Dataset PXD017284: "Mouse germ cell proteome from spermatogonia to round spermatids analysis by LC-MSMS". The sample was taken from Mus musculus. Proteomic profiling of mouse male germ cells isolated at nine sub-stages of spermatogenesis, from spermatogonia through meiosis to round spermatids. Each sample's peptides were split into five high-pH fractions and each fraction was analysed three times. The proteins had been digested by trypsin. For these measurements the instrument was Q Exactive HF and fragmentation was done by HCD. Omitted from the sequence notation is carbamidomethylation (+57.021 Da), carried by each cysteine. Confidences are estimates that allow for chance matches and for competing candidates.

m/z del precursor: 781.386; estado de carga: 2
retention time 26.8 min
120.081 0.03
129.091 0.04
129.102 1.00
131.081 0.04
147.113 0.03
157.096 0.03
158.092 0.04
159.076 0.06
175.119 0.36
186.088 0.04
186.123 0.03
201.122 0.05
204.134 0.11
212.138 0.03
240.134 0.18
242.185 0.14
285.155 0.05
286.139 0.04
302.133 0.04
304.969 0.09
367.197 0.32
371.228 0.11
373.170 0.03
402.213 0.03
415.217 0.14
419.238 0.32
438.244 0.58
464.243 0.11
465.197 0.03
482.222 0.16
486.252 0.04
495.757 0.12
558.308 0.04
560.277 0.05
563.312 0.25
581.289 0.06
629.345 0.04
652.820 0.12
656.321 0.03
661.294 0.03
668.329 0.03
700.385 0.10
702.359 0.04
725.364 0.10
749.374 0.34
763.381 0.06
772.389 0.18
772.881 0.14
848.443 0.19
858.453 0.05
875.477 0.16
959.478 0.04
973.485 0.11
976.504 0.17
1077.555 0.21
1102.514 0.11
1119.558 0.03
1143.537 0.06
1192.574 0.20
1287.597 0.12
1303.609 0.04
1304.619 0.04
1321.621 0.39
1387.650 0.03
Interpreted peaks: 175.119 [y1 +R], 419.238 [y3 +PF], 875.477 [y8], 438.244 [y8²⁺], 495.757 [y9²⁺ +D], 1119.558 [y10 +E], 560.277 [y10²⁺], 1304.619 [y12 +GQ], 652.820 [y12²⁺], 702.359 [y13²⁺ +V], 159.076 [b2 +GT], 1143.537 [b12], 1387.650 [b14 +PF], 158.092 [y1-NH3], 402.213 [y3-NH3], 558.308 [y4-NH3], 629.345 [y5-NH3], 700.385 [y6-NH3], 858.453 [y8-NH3], 973.485 [y9-NH3], 1102.514 [y10-NH3], 1287.597 [y12-NH3], 240.134 [b3-H2O], 131.081 [a2], 772.389 [prec-H2O²⁺], 772.881 [prec-NH3²⁺], 285.155 [VGQ internal], 120.081 [Imm-F]
Proposed peptide: GTVGQEDSAAARPFR
Estimated confidence: very high, 99%
Elemental formula: C65H104N22O23 | Theoretical neutral mass: 1560.7645 Da | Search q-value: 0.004 | From protein: dCTP pyrophosphatase 1 (Dctpp1, Q9QY93) | Organism: Mus musculus | Neutral mass: 1560.757 Da